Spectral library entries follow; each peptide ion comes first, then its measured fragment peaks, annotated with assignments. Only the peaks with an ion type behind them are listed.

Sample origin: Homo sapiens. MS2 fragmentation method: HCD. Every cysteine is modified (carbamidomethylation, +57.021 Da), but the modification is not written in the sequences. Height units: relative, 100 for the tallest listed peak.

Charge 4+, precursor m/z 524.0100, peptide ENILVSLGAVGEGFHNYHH
156.077	100	y1
171.113	10	int(LG)
173.128	26	int(SL-CO)
199.181	13	int(IL-CO)
201.123	17	int(SL)
226.081	11	b2-H2O
227.175	10	int(IL)
228.134	17	int(NI)
244.093	33	b2
258.144	19	int(SLG)
339.167	29	b3-H2O
357.177	27	b3
452.248	15	b4-H2O
456.196	20	y3
470.258	15	b4
549.230	85	y9(2+)
570.241	18	y4
598.766	35	y10(2+)
634.284	11	y11(2+)
638.349	15	b6-H2O
656.359	10	b6
662.793	47	y12(2+)
707.302	18	y5
911.383	19	y7
1097.452	19	y9
How sure: 99%

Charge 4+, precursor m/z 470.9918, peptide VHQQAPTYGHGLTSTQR
110.072	45	immonium H
136.076	14	immonium Y
167.093	11	int(GH-CO)
171.113	17	int(GL)
175.120	25	y1
181.098	10	int(PT-H2O)
195.089	11	int(GH)
199.108	14	int(PT)
215.139	20	int(LT)
237.136	56	b2
247.131	20	b4(2+)
257.126	10	int(QQ)
266.124	14	int(HQ)
282.649	9	b5(2+)
365.194	44	b3
394.185	9	int(HQQ)
404.228	16	y3
439.891	23	y12(3+)
450.240	44	y8(2+)
478.751	27	y9(2+)
491.259	35	y4
493.255	87	b4
547.262	9	b5-NH3
556.254	12	int(PTYGH)
560.283	40	y10(2+)
564.292	31	b5
579.779	9	b11-H2O(2+)
592.307	57	y5
601.804	21	y11-H2O(2+)
610.806	39	y11(2+)
650.328	33	y12-H2O(2+)
659.333	100	y12(2+)
705.393	22	y6
762.412	92	y7
899.470	19	y8
956.494	24	y9
How sure: 99%

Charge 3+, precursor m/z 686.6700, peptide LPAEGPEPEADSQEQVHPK
147.113	45	y1
169.097	20	int(PA)
183.149	23	a2
199.108	14	int(PE-CO)
211.144	19	b2
216.099	25	int(SQ)
226.155	16	y2-H2O
227.103	44	int(PE)
244.166	94	y2
282.181	14	b3
298.139	20	int(PAE)
381.224	36	y3
411.223	24	b4
413.167	37	int(EGPE)
468.244	15	b5
476.745	23	y8(2+)
581.254	25	int(PAEGPE)
608.353	22	y5
648.968	80	y18(3+)
682.824	58	y12(2+)
694.339	100	b7
737.395	56	y6
795.864	17	y14(2+)
824.383	43	y15(2+)
865.444	24	y7
888.908	23	y16(2+)
907.914	19	b17(2+)
920.435	43	b9
924.426	29	y17(2+)
952.490	33	y8
972.945	16	y18(2+)
991.461	15	b10
1067.518	32	y9
1106.502	28	b11
1138.561	21	y10
1364.640	19	y12
How sure: 99%